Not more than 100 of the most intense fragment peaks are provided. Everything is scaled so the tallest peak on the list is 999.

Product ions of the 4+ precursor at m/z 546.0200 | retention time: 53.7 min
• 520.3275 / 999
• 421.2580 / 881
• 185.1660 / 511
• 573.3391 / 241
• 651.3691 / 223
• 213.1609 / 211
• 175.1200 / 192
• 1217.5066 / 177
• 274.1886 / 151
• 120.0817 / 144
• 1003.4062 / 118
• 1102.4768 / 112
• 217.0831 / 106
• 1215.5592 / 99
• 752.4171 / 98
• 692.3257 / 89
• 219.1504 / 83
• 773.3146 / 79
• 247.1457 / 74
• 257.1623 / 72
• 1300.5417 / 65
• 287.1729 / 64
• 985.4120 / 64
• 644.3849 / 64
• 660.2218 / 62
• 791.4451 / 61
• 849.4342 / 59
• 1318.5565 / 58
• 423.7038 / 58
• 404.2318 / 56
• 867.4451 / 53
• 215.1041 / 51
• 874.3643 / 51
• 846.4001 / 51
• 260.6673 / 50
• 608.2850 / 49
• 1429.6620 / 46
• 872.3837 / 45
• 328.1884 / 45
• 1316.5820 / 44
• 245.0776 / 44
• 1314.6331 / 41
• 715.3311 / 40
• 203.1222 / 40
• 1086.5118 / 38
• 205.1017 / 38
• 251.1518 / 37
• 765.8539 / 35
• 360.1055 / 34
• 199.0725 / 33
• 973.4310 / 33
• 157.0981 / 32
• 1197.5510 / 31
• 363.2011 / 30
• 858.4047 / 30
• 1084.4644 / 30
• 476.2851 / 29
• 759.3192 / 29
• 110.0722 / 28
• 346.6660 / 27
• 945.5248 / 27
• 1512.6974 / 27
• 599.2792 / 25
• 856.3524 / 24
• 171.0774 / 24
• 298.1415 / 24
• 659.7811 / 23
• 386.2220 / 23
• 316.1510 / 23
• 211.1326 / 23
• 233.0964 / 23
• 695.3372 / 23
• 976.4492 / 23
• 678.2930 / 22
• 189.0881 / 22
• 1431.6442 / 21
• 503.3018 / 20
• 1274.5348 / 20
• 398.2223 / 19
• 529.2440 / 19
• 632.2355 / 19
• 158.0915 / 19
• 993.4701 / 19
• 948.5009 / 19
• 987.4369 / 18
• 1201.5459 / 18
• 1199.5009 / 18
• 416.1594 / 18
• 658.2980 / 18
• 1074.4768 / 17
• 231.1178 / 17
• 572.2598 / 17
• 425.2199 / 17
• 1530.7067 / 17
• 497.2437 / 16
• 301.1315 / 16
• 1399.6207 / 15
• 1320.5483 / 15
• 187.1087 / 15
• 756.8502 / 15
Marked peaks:
y1 175.12
y2 274.19
y3 421.26
y3++ 211.13
y4 520.33
y4++ 260.67
y5 651.37
y6 752.42
y7 867.45
b2 213.16
b3 328.19
b5 572.26
b7 872.38
b9 1086.51
b10 1215.56
b10++ 608.29
b11 1314.63
b12 1429.66
b12++ 715.33
b13 1530.71
b13++ 765.85
y1-NH3 158.09
y2-NH3 257.16
y3-NH3 404.23
y4-NH3 503.30
y7-H2O 849.43
y7-H2O++ 425.22
y8-H2O 948.50
y16-NH3++ 976.45
b10-H2O 1197.55
b10-H2O++ 599.28
b13-H2O 1512.70
b13-H2O++ 756.85
a2 185.17
internal-VD-CO 187.11
internal-DT-CO 189.09
internal-DT-H2O 199.07
internal-MV-CO 203.12
internal-TM-CO 205.10
internal-VD 215.10
internal-DT 217.08
internal-VF-CO 219.15
internal-MV 231.12
internal-TM 233.10
internal-DE 245.08
internal-VF 247.15
internal-HL 251.15
internal-VDT-H2O 298.14
internal-YH 301.13
internal-VDT 316.15
internal-DED 360.11
internal-DYH 416.16
internal-DYHL 529.24
H immonium 110.07
F immonium 120.08
Best candidate: IVDEDYHLTEVDTMVFVR
Confidence: good, 90%
Theoretical neutral mass: 2180.0460 Da | Precursor error: +2.3 ppm | Intensity explained: 71% | Cleavages seen: 13 of 17 | Protein match: Myosin light chain kinase 2, skeletal/cardiac muscle (MYLK2, Q9H1R3) | Position in protein: 371-388 | Species: Homo sapiens | Order taken from the database: I1-V2, E4-D5, Y6-H7, L8-T9

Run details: The sample originates from Homo sapiens. Enzyme used for proteolysis: trypsin. Precursors were fragmented using HCD.